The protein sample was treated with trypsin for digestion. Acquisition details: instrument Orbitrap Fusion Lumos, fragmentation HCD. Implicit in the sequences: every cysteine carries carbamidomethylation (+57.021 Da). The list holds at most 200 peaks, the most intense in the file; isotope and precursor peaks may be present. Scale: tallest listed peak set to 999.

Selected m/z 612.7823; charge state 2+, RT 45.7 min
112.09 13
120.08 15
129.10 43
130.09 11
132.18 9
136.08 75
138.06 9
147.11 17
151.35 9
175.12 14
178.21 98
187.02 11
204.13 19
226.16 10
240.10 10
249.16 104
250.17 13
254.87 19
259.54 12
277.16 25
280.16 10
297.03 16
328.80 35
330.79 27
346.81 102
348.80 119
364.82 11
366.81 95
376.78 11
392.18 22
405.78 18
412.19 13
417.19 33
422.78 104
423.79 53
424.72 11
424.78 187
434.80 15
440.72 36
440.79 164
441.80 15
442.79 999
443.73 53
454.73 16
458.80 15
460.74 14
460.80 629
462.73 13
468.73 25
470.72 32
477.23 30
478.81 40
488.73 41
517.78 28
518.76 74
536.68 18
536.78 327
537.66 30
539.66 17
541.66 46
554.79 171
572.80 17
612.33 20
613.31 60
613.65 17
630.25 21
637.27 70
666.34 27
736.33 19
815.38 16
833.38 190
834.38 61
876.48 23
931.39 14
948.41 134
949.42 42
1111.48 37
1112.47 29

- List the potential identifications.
  IYDPVCGTDGK
Confidence: 0.99

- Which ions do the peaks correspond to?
  833.38 -> y8, 948.41 -> y9, 249.16 -> a2, 136.08 -> imm(Y), 637.27 -> y6, 834.38 -> y8 iso1, 129.10 -> y1-H2O, 949.42 -> y9 iso1, 1111.48 -> y10, 417.19 -> y8^2, 477.23 -> y5, 277.16 -> b2, 392.18 -> b3, 204.13 -> y2, 736.33 -> y7, 147.11 -> y1, 815.38 -> y8-H2O, 931.39 -> y9-NH3, 250.17 -> a2 iso1, 130.09 -> y1-NH3

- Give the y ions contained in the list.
  y1, y2, y5, y6, y7, y8, y9 and y10.

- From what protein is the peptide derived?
  Kazal-like domain-containing protein (EGK_16991, A0A8J8XZX8), residues 42 to 52.

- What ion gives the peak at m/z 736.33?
  The identity of the m/z 736.33 peak is y7: the last 7 residues (VCGTDGK), charge 1+.